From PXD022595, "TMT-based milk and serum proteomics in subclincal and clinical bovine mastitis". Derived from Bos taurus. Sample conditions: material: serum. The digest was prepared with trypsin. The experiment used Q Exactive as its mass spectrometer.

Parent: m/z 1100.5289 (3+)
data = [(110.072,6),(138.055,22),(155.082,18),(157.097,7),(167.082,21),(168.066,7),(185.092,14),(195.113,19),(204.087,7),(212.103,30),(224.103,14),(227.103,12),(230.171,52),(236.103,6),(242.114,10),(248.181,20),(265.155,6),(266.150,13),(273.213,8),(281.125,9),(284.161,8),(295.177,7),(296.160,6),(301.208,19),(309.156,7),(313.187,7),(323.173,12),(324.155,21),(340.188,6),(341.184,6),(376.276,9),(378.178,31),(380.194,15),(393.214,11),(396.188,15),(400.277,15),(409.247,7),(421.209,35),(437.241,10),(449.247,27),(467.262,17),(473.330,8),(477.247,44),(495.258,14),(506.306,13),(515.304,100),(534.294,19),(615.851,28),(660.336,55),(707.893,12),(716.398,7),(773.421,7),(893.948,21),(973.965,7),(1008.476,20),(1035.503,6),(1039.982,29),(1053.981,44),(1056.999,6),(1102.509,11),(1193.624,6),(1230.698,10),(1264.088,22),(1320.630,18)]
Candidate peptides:
1. [TMT6plex]-AVDPTC[Carbamidomethyl]K[TMT6plex]PSPC[Carbamidomethyl]DC[Carbamidomethyl]C[Carbamidomethyl]PPPELPGGPSVF (0.99)
Calculated mass: 3298.5537 Da
Protein's organism: Bos taurus
Observed mass: 3298.565 Da
Ions assigned: 265.155 -> y2; 660.336 -> y7; 773.421 -> y8; 1193.624 -> y12; 301.208 -> b1; 400.277 -> b2; 515.304 -> b3; 1230.698 -> b7; 615.851 -> b7++; 707.893 -> b9++; 893.948 -> b12++; 973.965 -> b13++; 1053.981 -> b14++; 1102.509 -> b15++; 1264.088 -> b18++; 1320.630 -> b19++; 273.213 -> a1; 212.103 -> internal PGG; 224.103 -> internal GPS-H2O; 242.114 -> internal GPS; 266.150 -> internal PSV-H2O; 284.161 -> internal PSV; 309.156 -> internal PGGP; 324.155 -> internal PPE; 340.188 -> internal PEL; 341.184 -> internal GPSV; 396.188 -> internal PGGPS; 421.209 -> internal PPPE; 437.241 -> internal PPEL; 495.258 -> internal PGGPSV; 534.294 -> internal PPPEL; 716.398 -> internal PTC[Carbamidomethyl]K[TMT6plex]; 230.171 -> intact tag